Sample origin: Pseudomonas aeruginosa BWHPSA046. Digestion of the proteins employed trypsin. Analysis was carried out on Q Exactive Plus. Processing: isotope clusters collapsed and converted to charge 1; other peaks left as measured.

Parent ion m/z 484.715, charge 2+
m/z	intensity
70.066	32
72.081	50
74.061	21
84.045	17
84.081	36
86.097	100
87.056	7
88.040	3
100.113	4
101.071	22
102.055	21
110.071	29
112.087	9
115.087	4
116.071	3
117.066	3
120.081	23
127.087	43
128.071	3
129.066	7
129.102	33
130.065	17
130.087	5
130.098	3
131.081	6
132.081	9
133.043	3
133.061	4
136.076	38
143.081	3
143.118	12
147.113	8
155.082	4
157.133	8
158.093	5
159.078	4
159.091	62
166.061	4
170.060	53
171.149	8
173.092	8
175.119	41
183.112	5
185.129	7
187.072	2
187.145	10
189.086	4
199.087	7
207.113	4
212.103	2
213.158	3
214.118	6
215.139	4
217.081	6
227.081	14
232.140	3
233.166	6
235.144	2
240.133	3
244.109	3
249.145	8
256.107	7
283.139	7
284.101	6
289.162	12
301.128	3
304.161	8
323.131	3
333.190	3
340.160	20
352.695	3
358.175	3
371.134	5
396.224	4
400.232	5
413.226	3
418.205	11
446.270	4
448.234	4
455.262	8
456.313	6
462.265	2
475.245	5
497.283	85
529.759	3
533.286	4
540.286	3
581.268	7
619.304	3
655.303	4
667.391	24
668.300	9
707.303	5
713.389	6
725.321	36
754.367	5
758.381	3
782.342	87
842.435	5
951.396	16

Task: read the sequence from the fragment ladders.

The precursor has m/z 484.715 and charge 2+, which gives a neutral mass of 967.415 Da.

The y-ion series, read from the C-terminus, with a start of 19.018 (water plus a proton):
y1 175.119: +156.101 = R
y2 289.162: +114.043 = N
y3 418.205: +129.043 = E
y4 581.268: +163.063 = Y
y5 668.300: +87.032 = S
y6 725.321: +57.021 = G
y7 782.342: +57.021 = G
From the last y ion up to MH+: 186.08 = W

b ions, from the N-terminus, starting at a proton (1.007):
b2 244.109: +243.102 = perhaps D + Q, or E + N, or G + W (order unknown)
b3 301.128: +57.019 = G

Peptide matched to the spectrum: WGGSYENR, computed mass 967.415 Da.

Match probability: 99%
Peak assignments:
Imm-E-H2O 84.045
Imm-N 87.056
Imm-E 102.055
Imm-R-NH3 112.087
Imm-Y 136.076
y1-NH3 158.093
Imm-W 159.091
y1 175.119
b2 244.109
y2 289.162
b3 301.128
y3 418.205
y4 581.268
y5 668.300
y6 725.321
y7 782.342